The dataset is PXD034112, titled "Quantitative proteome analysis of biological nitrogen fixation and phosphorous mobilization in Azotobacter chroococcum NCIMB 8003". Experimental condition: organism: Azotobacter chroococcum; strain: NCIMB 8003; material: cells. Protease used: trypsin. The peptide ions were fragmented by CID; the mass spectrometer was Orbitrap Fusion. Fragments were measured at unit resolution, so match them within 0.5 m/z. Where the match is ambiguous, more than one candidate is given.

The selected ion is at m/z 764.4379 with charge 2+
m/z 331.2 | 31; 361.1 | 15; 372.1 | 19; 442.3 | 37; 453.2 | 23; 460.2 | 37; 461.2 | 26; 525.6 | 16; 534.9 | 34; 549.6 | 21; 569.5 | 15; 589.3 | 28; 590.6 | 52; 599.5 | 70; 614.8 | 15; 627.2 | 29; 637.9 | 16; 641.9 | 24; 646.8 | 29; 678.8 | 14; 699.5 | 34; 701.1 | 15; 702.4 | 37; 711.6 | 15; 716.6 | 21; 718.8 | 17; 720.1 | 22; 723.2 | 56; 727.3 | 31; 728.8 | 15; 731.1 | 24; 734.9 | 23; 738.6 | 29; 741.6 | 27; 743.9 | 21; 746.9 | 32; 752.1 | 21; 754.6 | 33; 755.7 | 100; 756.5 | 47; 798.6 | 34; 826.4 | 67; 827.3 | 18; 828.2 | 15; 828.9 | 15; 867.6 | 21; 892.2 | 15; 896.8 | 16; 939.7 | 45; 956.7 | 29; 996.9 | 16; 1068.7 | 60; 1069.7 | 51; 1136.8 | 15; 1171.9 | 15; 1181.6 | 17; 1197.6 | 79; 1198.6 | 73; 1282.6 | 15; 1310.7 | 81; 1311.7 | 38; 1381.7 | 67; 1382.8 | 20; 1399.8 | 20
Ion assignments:
331.2 y3 +IAK
460.2 y4 +E
589.3 y5 +E
702.4 y6 +L
826.4 b8
939.7 b9 +L
1068.7 b10 +E
534.9 b10++
1197.6 b11 +E
599.5 b11++
1310.7 b12 +I
1381.7 b13 +A
453.2 b5-H2O
442.3 y4-H2O or y8-H2O++
755.7 prec-H2O++
827.3 b8 13C
1069.7 b10 13C
1198.6 b11 13C
1311.7 b12 13C
1382.8 b13 13C
Peptide matches:
1. VGTVNRAQLEEIAK - 0.99
Intensity explained: 50%; Neutral mass: 1526.861 Da